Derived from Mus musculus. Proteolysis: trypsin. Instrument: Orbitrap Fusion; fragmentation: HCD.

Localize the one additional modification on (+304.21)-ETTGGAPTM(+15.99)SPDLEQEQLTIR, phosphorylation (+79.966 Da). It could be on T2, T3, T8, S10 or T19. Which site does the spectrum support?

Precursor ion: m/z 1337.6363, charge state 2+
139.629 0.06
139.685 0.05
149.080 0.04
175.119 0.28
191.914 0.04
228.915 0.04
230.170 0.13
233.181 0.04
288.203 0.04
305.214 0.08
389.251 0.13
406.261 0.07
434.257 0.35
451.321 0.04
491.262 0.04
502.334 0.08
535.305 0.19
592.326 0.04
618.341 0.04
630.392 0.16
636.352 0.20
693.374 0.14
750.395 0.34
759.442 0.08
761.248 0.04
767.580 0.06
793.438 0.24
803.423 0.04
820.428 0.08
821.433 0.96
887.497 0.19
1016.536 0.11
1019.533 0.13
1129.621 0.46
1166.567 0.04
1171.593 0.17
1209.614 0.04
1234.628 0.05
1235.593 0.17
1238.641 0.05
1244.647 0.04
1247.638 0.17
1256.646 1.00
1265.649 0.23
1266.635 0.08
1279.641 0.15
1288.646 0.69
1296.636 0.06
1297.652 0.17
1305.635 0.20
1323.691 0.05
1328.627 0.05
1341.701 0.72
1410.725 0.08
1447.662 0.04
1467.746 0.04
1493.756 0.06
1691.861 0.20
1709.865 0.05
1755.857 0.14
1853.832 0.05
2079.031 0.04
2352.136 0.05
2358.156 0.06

The modification is assigned to S10: (+304.21)-ETTGGAPTM(+15.99)S(+79.97)PDLEQEQLTIR. The ion evidence from b8 at 1019.533 and b9 at 1166.567 matches a modified S10 and not a modification on T8. The assignment to S10 agrees with b3 at 636.352, b5 at 750.395 and b6 at 821.433, while the assignment to T3 does not. The modification must be on S10, not on T2, to fit b3 at 636.352, b5 at 750.395 and b6 at 821.433.

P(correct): 99%
Fragment ions: y1 +R (175.12), y2 +I (288.20), y3 +T (389.25), y4 +L (502.33), y5 +Q (630.39), y6 +E (759.44), y7 +Q (887.50), y8 +E (1016.54), y9 +L (1129.62), y10 +D (1244.65), y11 +P (1341.70), y15 (1853.83), b1 +(+304.21)-E (434.26), b2 +T (535.31), b3 +T (636.35), b4 +G (693.37), b5 +G (750.40), b6 +A (821.43), b8 +PT (1019.53), b9 +M(+15.99) (1166.57), y11-H2O (1323.69), y12-H3PO4 (1410.73), y15-H3PO4 (1755.86), b3-H2O (618.34), b6-H2O (803.42), b10-H3PO4 (1235.59), b12-H3PO4 (1447.66), a1 (406.26), a6 (793.44), p-H3PO4 2+ (1288.65), p-CH4SO 2+ (1305.64), p-H2O 2+ (1328.63), tag ion (305.21)